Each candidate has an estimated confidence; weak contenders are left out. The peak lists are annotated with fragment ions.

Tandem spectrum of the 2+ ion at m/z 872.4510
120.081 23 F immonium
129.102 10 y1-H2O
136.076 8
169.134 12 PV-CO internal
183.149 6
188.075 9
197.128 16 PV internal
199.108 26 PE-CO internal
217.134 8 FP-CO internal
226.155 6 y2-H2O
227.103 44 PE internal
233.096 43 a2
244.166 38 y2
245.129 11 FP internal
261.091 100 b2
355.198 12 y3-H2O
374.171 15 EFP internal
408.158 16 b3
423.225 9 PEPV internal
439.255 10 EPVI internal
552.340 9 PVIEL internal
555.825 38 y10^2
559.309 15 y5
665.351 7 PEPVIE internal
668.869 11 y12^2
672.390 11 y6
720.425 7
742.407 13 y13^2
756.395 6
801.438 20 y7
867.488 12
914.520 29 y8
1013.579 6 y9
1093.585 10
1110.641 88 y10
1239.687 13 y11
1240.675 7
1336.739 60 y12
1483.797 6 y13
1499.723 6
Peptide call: MEFPEPVIELSVEPK 99%
Modified residues: none
Precursor error: +4.2 ppm
Cleavages seen: 10 of 14
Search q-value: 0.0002
Precursor neutral mass: 1742.887 Da

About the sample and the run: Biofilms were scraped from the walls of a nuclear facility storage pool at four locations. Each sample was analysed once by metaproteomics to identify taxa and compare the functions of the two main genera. Experimental condition: organism: biofilm bacterial community (Sphingomonas, Caulobacter, Acidovorax); material: biofilm scraped from pool wall; setting: storage pool for radioactive materials in a nuclear facility. Cleaved with trypsin. Tandem mass spectra were obtained on Q Exactive HF.